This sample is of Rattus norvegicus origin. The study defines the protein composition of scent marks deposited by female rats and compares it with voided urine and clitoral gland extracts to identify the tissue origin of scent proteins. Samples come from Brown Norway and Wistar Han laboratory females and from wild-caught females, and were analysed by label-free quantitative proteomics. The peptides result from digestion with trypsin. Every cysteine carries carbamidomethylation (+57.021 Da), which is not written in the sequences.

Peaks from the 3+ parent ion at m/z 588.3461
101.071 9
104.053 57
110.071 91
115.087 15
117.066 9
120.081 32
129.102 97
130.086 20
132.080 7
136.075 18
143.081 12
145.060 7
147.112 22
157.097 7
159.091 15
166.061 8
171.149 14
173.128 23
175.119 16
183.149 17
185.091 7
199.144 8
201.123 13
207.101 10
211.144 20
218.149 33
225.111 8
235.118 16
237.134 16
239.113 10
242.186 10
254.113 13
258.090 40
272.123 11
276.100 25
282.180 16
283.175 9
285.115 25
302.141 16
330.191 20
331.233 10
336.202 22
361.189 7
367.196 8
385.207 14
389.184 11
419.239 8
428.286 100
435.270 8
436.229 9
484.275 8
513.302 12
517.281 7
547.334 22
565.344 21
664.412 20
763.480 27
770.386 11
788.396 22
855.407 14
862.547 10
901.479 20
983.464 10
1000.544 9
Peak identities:
y1: 147.112
y2: 218.149
y3: 331.233
y4: 428.286
y5: 565.344
y5(2+): 283.175
y6: 664.412
y7: 763.480
y8: 862.547
b2: 145.060
b3: 276.100
b4: 389.184
b5: 517.281
b8: 788.396
b9: 901.479
b10: 1000.544
y1-H2O: 129.102
y1-NH3: 130.086
y2-NH3: 201.123
b3-H2O: 258.090
b8-H2O: 770.386
a2: 117.066
a4: 361.189
internal PS-CO: 157.097
internal VV-CO: 171.149
internal PL-CO: 183.149
internal PS: 185.091
internal VV: 199.144
internal PL: 211.144
internal HP: 235.118
internal VH: 237.134
internal LK: 242.186
internal PSS-H2O: 254.113
internal PSS: 272.123
internal PLA: 282.180
internal VVH: 336.202
internal PSSL: 385.207
internal HPLA: 419.239
internal VVVH: 435.270
internal PSSLV: 484.275
immonium M: 104.053
immonium H: 110.071
Interpretation: GSMLKPSSLVVVHPLAK
Estimated confidence: 99%
Chemical formula: C80H139N21O21S | Error: -0.6 ppm | Bond coverage: 13 of 16 | Taxon: Rattus norvegicus | Measured neutral mass: 1762.016 Da